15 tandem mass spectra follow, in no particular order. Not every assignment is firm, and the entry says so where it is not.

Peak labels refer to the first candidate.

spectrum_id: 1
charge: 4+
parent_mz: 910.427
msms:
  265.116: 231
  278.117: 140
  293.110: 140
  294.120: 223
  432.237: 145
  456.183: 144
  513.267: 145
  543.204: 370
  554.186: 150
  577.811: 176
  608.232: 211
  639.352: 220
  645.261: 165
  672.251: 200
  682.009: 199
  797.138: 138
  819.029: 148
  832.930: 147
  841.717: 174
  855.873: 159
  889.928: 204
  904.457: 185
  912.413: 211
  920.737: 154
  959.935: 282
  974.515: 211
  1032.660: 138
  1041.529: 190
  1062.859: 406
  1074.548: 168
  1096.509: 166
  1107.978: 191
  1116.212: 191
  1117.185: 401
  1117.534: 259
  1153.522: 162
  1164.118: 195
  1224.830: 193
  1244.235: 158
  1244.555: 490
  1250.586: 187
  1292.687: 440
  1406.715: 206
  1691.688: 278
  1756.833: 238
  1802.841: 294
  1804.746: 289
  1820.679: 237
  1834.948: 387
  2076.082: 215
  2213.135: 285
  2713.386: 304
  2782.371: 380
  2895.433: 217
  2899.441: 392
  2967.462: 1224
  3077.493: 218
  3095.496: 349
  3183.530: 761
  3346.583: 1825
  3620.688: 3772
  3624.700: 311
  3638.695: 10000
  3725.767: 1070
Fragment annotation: 639.352 = y5, 1041.529 = y8 +HQH, 577.811 = y9^2+ +I, 1406.715 = y11 +N(deam)H, 1834.948 = y15, 974.515 = y16^2+ +I, 2076.082 = y17 +Q, 2213.135 = y18 +H, 2967.462 = y25, 3183.530 = y27 +SE, 3346.583 = y28 +Y, 1116.212 = y28^3+, 293.110 = b2 +EY, 456.183 = b3 +Y, 543.204 = b4 +S, 672.251 = b5 +E, 1691.688 = b14, 1804.746 = b15 +I, 912.413 = b23^3+, 1107.978 = b19-H2O^2+, 265.116 = a2, 3638.695 = prec
Suggested sequence: EYYSEADASHC(cam)IHQILESVN(deam)HIHQHDIVHR
Confidence in the match: 85%
Alternative assignments: something else, 15%
Calculated monoisotopic mass: 3637.6757 Da

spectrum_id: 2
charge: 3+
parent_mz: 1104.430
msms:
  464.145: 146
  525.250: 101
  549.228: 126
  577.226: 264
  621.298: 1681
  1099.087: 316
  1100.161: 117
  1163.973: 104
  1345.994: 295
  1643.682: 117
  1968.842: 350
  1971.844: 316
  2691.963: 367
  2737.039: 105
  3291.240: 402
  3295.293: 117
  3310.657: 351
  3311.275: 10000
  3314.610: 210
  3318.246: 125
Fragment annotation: 621.298 = y5, 464.145 = b4, 577.226 = b5 +I, 3311.275 = prec
Suggested sequence: SC(cam)TDIDEC(cam)EDNPNIC(cam)DGGQC(cam)TNIPGEYR plus a sodium ion in place of a proton (+21.982 Da), site not determined
Confidence in the match: 40%
Alternative assignments: something else, 60%

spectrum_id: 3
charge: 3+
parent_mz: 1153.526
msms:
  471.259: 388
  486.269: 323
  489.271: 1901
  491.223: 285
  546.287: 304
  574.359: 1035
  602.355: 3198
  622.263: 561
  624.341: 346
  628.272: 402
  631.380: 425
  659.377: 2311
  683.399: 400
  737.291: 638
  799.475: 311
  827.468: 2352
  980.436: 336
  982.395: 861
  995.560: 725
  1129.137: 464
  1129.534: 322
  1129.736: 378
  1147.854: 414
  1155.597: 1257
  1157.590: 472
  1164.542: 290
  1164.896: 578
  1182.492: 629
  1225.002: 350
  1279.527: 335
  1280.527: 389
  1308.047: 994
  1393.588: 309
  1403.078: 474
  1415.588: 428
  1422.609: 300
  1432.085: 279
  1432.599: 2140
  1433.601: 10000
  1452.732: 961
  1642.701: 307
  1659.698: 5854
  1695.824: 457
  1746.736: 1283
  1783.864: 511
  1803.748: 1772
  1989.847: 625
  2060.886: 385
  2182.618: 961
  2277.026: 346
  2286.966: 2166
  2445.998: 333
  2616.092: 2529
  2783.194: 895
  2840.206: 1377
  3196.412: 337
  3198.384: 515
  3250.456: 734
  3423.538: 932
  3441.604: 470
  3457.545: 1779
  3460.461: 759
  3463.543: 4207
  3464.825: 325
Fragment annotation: 491.223 = y5, 622.263 = y6 +M, 737.291 = y7 +D, 982.395 = y10 +SSA, 1279.527 = y13 +PAE, 1433.601 = y15 +PG, 1659.698 = y17 +PE, 1746.736 = y18 +S, 1803.748 = y19 +G, 1989.847 = y20 +W, 2060.886 = y21 +A, 489.271 = b4, 602.355 = b5 +L, 659.377 = b6 +G, 827.468 = b8 +PA, 995.560 = b10 +PA, 1155.597 = b11 +C(cam), 1415.588 = y15-H2O, 471.259 = b4-H2O, 574.359 = a5, 631.380 = a6, 799.475 = a8, 3457.545 = prec, 1280.527 = y13 isotope
Suggested sequence: EVIFLGPAPAC(cam)P(ox)EAWGSPEPGPAESSADMDGSGR selected as M+1
Confidence in the match: 50%
Alternative assignments: EVIFLGPAPAC(cam)PEAW(ox)GSPEPGPAESSADMDGSGR selected as M+1, 35%; something else, 15%
The peaks do not settle the modification site.

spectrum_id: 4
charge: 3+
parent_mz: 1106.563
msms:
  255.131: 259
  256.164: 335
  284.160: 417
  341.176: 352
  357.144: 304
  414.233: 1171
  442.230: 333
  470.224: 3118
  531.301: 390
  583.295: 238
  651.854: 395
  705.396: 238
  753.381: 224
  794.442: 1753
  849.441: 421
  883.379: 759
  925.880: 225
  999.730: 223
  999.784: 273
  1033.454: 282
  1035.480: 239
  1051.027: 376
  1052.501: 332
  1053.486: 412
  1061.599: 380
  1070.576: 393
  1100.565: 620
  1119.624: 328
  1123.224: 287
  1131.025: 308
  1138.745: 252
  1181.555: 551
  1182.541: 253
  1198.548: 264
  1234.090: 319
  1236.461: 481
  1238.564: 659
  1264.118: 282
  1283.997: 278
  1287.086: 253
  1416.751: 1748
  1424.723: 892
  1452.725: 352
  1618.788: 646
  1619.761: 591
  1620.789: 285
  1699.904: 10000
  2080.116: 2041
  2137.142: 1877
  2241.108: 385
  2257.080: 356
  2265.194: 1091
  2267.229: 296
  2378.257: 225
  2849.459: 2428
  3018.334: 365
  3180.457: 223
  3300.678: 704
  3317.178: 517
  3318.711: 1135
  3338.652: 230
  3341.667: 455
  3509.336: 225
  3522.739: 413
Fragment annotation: 414.233 = y4, 794.442 = y8, 1061.599 = y11 +PIG, 531.301 = y11^2+, 651.854 = y14^2+ +PSG, 1416.751 = y16 +GG, 1699.904 = y19 +P(ox)GI, 2080.116 = y23, 2137.142 = y24 +G, 2265.194 = y25 +Q, 2378.257 = y26 +L, 1424.723 = y31^2+, 357.144 = b4, 470.224 = b5 +I, 883.379 = b9, 1053.486 = b11 +GL, 1181.555 = b12 +Q, 1238.564 = b13 +G, 1618.788 = b17, 2257.080 = b25, 284.160 = y3-NH3, 1035.480 = b11-H2O, 442.230 = a5, 1100.565 = prec-H2O^3+
Suggested sequence: GEP(ox)GIP(ox)GDQGLQGPP(ox)GIP(ox)GIGGPSGPIGPP(ox)GIP(ox)GPK
Confidence in the match: 35%
Alternative assignments: something else, 65%

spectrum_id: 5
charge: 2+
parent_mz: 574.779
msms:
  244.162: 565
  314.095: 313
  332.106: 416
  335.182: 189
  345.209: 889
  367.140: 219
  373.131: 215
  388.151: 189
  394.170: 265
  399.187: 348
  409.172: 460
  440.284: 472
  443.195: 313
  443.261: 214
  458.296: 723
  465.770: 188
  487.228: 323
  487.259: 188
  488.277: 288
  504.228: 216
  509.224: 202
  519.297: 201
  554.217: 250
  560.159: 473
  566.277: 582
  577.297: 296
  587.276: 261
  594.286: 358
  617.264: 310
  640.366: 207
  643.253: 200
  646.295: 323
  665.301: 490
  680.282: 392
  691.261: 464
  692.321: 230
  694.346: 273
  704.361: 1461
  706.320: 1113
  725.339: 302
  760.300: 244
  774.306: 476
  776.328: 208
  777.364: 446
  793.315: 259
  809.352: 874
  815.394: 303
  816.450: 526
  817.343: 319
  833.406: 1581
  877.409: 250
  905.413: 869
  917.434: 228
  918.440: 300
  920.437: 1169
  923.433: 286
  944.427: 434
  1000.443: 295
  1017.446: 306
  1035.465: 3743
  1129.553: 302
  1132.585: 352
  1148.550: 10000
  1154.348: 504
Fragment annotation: 244.162 = y2 +PK, 345.209 = y3 +T, 458.296 = y4 +I, 704.361 = y6 +MD, 833.406 = y7 +E, 920.437 = y8 +S, 1035.465 = y9 +N(deam), 691.261 = b6, 440.284 = y4-H2O, 815.394 = y7-H2O, 1017.446 = y9-H2O, 509.224 = y9-H2O^2+, 1148.550 = prec, 314.095 = int(N(deam)SE-H2O), 332.106 = int(N(deam)SE)
Suggested sequence: LN(deam)SEMDITPK
Confidence in the match: 99%
Calculated monoisotopic mass: 1147.5431 Da

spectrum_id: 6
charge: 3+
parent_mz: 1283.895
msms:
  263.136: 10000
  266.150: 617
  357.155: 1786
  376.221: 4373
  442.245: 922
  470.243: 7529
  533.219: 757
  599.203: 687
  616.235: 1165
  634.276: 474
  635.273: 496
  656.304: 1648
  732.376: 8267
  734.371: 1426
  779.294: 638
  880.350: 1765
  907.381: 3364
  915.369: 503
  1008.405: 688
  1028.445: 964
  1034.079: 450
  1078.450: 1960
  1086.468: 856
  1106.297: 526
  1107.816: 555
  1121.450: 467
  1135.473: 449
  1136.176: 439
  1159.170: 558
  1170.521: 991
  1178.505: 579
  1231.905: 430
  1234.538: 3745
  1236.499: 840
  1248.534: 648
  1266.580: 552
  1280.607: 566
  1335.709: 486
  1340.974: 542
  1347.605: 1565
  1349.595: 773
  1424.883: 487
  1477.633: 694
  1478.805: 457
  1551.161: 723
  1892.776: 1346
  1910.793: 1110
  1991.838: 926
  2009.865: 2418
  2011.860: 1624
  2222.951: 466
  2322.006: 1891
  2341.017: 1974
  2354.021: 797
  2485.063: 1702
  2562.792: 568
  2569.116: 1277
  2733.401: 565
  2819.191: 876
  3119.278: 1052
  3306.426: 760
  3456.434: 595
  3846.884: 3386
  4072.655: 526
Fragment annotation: 263.136 = y2 +PF, 376.221 = y3 +L, 732.376 = y6 +PC(cam)V, 1347.605 = y13, 533.219 = b4, 634.276 = b5 +T, 907.381 = b7 +C(cam)L, 1078.450 = b9 +GN, 1135.473 = b10 +G, 1234.538 = b11 +V, 1910.793 = b17, 2009.865 = b18 +V, 1892.776 = b17-H2O, 1991.838 = b18-H2O, 2322.006 = b21-H2O, 2485.063 = b22-H2O, 3456.434 = b32-H2O, 470.243 = int(PC(cam)VL)
Suggested sequence: QMLC(cam)TC(cam)LGNGVSC(cam)QETAVTQTYGGNSNGEPC(cam)VLPF
Confidence in the match: 90%
Calculated monoisotopic mass: 3848.6573 Da

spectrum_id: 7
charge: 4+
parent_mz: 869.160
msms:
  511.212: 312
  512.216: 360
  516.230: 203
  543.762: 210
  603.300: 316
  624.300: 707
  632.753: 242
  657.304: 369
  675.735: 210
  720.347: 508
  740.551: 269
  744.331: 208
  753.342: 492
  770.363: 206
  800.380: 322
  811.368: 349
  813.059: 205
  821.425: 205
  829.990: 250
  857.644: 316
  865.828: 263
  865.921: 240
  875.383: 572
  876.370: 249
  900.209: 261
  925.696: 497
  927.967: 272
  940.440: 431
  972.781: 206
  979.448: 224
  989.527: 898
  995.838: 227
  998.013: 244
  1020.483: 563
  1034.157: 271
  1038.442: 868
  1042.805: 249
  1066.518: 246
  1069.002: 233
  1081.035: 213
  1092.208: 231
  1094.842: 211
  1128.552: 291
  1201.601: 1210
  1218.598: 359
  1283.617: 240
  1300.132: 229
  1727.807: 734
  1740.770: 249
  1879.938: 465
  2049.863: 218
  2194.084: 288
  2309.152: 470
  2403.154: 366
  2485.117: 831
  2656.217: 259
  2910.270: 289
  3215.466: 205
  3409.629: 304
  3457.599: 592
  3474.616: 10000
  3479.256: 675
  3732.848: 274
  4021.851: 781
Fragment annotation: 720.347 = y6, 989.527 = y9 +GIV, 1201.601 = y11 +PN(deam), 1879.938 = y16, 2194.084 = y19 +SNI, 1218.598 = y21^2+ +QN, 1300.132 = y22^2+ +Y, 657.304 = b6, 744.331 = b7 +S, 875.383 = b8 +M, 1038.442 = b9 +Y, 2485.117 = b21
Suggested sequence: HGM(ox)TLTSMYQNSNIQIHHYPN(deam)GIVTVNC(cam)AR
Confidence in the match: 85%
Alternative assignments: something else, 15%
Calculated monoisotopic mass: 3472.6075 Da

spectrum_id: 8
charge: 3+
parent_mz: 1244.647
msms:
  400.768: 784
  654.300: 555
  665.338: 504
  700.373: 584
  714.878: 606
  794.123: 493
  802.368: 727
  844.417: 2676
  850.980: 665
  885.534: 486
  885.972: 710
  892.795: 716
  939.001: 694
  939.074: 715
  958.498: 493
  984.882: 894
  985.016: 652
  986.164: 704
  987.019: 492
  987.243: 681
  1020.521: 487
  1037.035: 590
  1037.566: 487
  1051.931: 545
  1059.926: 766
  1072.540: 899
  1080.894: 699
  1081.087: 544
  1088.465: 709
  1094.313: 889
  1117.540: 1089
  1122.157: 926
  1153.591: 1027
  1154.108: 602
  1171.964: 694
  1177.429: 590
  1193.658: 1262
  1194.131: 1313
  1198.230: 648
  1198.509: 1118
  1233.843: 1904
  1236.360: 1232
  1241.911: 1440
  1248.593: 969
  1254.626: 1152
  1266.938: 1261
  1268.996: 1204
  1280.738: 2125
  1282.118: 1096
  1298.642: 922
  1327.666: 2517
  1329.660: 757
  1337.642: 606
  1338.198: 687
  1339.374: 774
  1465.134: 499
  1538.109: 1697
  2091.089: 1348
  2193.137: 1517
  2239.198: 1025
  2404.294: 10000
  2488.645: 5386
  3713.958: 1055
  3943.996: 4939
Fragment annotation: 844.417 = y8, 1117.540 = y10 +C(cam)L, 1327.666 = y12 +PI, 985.016 = y18^2+, 939.001 = b18^2+, 2193.137 = b21 +SQT, 1153.591 = b22^2+ +I, 1194.131 = b23-H2O^2+
Suggested sequence: STTDN(deam)DIALLHLAQPATLSQTIVPIC(cam)LPDSGLAER
Confidence in the match: 25%
Alternative assignments: STTDNDIALLHLAQ(deam)PATLSQTIVPIC(cam)LPDSGLAER, 10%; something else, 65%
The peaks do not settle the modification site.

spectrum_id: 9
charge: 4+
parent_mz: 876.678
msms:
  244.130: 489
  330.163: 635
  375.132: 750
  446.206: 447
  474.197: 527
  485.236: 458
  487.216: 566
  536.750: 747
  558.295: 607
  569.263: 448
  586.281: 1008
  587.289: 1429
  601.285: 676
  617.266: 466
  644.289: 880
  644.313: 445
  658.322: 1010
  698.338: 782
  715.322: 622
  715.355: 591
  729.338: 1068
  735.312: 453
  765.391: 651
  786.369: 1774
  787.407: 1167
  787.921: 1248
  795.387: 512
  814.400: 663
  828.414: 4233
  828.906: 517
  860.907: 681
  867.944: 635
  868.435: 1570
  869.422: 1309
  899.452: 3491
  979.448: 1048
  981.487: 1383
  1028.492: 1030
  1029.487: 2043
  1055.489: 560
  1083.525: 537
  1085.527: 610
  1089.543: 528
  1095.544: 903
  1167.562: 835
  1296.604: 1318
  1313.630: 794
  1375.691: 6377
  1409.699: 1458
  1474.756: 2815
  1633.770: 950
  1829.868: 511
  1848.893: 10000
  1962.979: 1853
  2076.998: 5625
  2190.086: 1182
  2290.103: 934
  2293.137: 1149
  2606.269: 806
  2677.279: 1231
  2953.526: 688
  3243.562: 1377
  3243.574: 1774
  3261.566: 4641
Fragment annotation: 1375.691 = y12, 1474.756 = y13 +V, 1848.893 = y16 +N(deam)C(cam)V, 981.487 = y17^2+ +L, 2076.998 = y18 +D, 2190.086 = y19 +L, 1095.544 = y19^2+, 3261.566 = y30, 601.285 = b6, 729.338 = b7 +Q, 828.414 = b8 +V, 899.452 = b9 +A, 1028.492 = b10 +E, 1085.527 = b11 +G, 3243.562 = y30-H2O, 1296.604 = b13-H2O, 1409.699 = b14-H2O, 375.132 = int(N(deam)C(cam)V), 487.216 = int(PSSSQ), 586.281 = int(PSSSQV)
Suggested sequence: IEPSSSQVAEGQTLDLN(deam)C(cam)VVPGQSHAQVTWHK
Confidence in the match: 85%
Alternative assignments: something else, 15%
Calculated monoisotopic mass: 3502.6787 Da

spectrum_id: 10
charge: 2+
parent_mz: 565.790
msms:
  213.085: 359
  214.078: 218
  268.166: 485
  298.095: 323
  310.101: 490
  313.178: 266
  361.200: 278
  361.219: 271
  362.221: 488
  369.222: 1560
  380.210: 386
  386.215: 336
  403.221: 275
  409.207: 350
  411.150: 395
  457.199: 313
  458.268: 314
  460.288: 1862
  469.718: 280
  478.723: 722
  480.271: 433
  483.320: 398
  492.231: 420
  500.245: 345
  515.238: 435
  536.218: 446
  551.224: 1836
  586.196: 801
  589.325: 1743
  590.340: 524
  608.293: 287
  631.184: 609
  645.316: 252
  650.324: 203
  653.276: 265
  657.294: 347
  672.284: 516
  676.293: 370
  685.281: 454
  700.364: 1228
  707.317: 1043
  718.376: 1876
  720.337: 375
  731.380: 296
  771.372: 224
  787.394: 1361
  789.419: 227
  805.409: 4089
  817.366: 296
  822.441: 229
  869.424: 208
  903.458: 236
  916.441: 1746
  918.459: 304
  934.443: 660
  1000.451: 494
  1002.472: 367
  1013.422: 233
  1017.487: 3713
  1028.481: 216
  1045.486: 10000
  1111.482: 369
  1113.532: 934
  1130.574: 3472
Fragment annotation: 361.219 = y3 +VSR, 460.288 = y4 +V, 589.325 = y5 +E, 718.376 = y6 +E, 805.409 = y7 +S, 934.443 = y8 +E, 1017.487 = y9 +T(-h2o), 869.424 = b8, 700.364 = y6-H2O, 787.394 = y7-H2O, 916.441 = y8-H2O, 1000.451 = y9-NH3, 500.245 = y9-H2O^2+, 653.276 = b6-H2O, 1130.574 = prec
Suggested sequence: IT(-h2o)ESEEVVSR
Confidence in the match: 80%
Alternative assignments: ITE(-h2o)SEEVVSR, 10%
The peaks do not settle the modification site.

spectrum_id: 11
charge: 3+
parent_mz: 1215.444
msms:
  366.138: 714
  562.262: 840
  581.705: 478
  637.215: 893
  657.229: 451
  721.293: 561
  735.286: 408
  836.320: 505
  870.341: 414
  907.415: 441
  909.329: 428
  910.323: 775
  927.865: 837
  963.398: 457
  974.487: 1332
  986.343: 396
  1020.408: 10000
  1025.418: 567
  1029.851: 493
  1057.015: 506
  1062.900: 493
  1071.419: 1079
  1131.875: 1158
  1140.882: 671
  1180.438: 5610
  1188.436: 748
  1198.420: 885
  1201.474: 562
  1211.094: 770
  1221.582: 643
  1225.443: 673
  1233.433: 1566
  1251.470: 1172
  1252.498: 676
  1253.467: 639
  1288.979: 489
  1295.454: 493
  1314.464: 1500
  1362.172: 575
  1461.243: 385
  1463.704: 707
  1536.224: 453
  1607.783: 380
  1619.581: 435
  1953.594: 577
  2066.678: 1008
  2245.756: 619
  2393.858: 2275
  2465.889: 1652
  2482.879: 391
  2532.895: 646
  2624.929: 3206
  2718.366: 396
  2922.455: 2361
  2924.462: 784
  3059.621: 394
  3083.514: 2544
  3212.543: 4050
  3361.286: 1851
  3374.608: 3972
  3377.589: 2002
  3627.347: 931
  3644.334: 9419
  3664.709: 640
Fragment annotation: 721.293 = y6, 836.320 = y7 +D, 1020.408 = y9 +PS, 1180.438 = y10 +C(cam), 1251.470 = y11 +A, 870.341 = y15^2+, 927.865 = y16^2+ +D, 1071.419 = y19^2+ +TGE, 909.329 = b7, 2393.858 = b20, 2624.929 = b22 +AC(cam), 581.705 = y10-H2O^2+, 1062.900 = y19-NH3^2+, 3644.334 = prec
Suggested sequence: C(cys)IDGQC(cam)IC(cam)DDGFTGEDC(cam)SQLAC(cam)PSDC(cam)NDQGK
Confidence in the match: 35%
Alternative assignments: something else, 65%

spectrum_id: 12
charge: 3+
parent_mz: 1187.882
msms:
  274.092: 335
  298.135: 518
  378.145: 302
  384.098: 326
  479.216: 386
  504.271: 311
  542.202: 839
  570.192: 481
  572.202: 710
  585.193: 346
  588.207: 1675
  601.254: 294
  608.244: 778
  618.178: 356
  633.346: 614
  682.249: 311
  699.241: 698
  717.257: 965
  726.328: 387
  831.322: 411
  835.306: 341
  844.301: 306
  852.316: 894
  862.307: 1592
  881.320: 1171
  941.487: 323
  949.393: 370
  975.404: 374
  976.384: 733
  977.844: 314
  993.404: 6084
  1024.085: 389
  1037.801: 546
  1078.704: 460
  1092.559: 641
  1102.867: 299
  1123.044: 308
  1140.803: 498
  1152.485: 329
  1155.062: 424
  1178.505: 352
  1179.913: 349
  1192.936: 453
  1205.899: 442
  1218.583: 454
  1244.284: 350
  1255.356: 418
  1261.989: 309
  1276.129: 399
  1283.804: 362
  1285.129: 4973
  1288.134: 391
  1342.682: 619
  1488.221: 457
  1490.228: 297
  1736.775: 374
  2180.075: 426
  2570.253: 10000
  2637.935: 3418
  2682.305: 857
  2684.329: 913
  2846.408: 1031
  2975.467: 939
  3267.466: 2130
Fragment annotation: 2180.075 = y21, 1155.062 = y22^2+ +E, 1285.129 = y24^2+ +PY, 2682.305 = y25 +I, 588.207 = b6, 717.257 = b7 +E, 993.404 = b9 +YI, 1092.559 = y11-H2O, 1276.129 = y24-H2O^2+, 384.098 = b4-H2O, 570.192 = b6-H2O, 699.241 = b7-H2O, 862.307 = b8-H2O, 975.404 = b9-H2O, 479.216 = int(SVEY)
Suggested sequence: D(-h2o)GSC(cam)SVEYIPYEAGTYSLNVTYGGHQVPGSPFK
Confidence in the match: 30%
Alternative assignments: DGS(-h2o)C(cam)SVEYIPYEAGTYSLNVTYGGHQVPGSPFK, 5%; something else, 65%
The peaks do not settle the modification site.

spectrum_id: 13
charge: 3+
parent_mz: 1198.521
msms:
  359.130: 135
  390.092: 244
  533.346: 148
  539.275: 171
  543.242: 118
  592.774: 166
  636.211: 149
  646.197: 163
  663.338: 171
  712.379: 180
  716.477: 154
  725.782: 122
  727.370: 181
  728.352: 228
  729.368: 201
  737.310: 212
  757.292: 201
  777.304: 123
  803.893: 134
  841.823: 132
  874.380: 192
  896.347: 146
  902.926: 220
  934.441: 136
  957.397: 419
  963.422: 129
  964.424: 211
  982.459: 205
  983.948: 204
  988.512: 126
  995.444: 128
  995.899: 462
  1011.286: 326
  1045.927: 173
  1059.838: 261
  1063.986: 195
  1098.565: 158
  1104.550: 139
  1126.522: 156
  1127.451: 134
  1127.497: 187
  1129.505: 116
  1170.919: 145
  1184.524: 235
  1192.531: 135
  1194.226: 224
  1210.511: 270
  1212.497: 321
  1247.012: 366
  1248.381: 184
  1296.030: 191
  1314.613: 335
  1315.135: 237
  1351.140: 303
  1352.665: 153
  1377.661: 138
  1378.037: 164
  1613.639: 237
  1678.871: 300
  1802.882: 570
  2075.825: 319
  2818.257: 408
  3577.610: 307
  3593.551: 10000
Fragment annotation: 727.370 = y6, 1802.882 = y16, 777.304 = b6, 896.347 = b14^2+, 1045.927 = b17^2+ +PTT, 663.338 = y12-H2O^2+, 1126.522 = y20-H2O^2+, 646.197 = b5-H2O, 1613.639 = b13-H2O, 1192.531 = prec-H2O^3+, 3593.551 = prec
Suggested sequence: DN(deam)C(cam)C(cam)ILDERFGSYC(cam)PTTC(cam)GIADFLSTYQTK
Confidence in the match: 30%
Alternative assignments: DNC(cam)C(cam)ILDERFGSYC(cam)PTTC(cam)GIADFLSTYQ(deam)TK, 5%; something else, 65%
The peaks do not settle the modification site.

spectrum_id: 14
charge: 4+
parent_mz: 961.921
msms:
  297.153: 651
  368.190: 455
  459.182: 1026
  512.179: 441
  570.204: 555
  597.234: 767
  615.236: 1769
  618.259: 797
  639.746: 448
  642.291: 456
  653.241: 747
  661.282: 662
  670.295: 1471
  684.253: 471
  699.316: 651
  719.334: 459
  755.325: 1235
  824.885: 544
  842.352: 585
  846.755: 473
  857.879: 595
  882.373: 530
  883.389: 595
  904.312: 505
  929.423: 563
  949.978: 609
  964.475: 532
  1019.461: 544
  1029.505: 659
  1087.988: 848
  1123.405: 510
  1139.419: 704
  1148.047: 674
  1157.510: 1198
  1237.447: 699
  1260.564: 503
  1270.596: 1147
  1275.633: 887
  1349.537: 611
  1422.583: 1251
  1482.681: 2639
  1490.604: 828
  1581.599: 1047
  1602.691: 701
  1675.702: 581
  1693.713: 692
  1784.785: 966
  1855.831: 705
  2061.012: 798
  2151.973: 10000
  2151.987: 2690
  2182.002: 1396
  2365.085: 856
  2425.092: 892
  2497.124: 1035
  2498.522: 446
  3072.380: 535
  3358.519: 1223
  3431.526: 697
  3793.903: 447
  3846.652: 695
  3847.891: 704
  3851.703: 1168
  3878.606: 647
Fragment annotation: 618.259 = y6, 755.325 = y7 +H, 842.352 = y8 +S, 1157.510 = y11 +PAF, 1270.596 = y12 +L, 1482.681 = y14 +PD, 1784.785 = y17 +AC(cam)A, 1855.831 = y18 +A, 2151.973 = y21 +PQA, 2425.092 = y23 +C(cam)L, 3358.519 = y32, 615.236 = b7, 1139.419 = b11, 1349.537 = b13 +PL, 1693.713 = b16 +AC(cam)L, 1019.461 = y20-NH3^2+, 597.234 = b7-H2O, 1675.702 = b16-H2O, 3072.380 = b30-H2O
Suggested sequence: GDQDAGAC(cam)EVNPLAC(cam)LPQAAAC(cam)APDLPAFSHGGFSHN plus a sodium ion in place of a proton (+21.982 Da), site not determined
Confidence in the match: 40%
Alternative assignments: something else, 60%

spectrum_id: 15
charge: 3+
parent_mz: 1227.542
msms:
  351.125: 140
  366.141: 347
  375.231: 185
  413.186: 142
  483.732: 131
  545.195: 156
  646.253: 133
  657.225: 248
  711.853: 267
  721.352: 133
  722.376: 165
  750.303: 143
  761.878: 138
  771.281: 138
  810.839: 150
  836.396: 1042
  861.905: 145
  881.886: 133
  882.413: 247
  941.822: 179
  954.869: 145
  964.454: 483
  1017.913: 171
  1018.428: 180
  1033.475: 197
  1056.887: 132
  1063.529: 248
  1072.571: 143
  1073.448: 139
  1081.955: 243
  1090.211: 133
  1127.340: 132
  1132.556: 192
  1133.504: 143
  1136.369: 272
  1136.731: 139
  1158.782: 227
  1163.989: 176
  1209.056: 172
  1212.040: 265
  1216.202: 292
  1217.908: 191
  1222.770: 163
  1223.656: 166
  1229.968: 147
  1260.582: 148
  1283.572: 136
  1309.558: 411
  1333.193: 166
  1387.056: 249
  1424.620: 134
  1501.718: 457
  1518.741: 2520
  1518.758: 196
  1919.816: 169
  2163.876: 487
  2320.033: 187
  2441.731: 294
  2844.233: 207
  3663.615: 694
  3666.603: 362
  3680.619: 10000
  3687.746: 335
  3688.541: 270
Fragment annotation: 375.231 = y3 +LSR, 836.396 = y7, 964.454 = y8 +Q, 1063.529 = y9 +V, 1518.741 = y13, 2320.033 = y20, 1081.955 = b18^2+, 1309.558 = b22^2+, 1501.718 = y13-NH3, 1073.448 = b18-NH3^2+, 3680.619 = prec
Suggested sequence: GGYYYYHNLETQEGGWDEPPNFVQN(deam)SMQLSR
Confidence in the match: 40%
Alternative assignments: GGYYYYHNLETQEGGWDEPPNFVQNSMQ(deam)LSR, 15%; something else, 45%
The peaks do not settle the modification site.

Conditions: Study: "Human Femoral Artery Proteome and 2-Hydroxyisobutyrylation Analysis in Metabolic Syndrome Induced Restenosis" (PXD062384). Taxon: Homo sapiens. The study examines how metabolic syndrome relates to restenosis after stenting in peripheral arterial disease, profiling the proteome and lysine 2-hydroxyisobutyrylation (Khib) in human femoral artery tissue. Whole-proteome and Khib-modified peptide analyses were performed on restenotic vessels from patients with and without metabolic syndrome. Proteolysis: trypsin. Acquisition was done on timsTOF Pro. Fragments with a clear isotope pattern were recalculated as singly charged ions.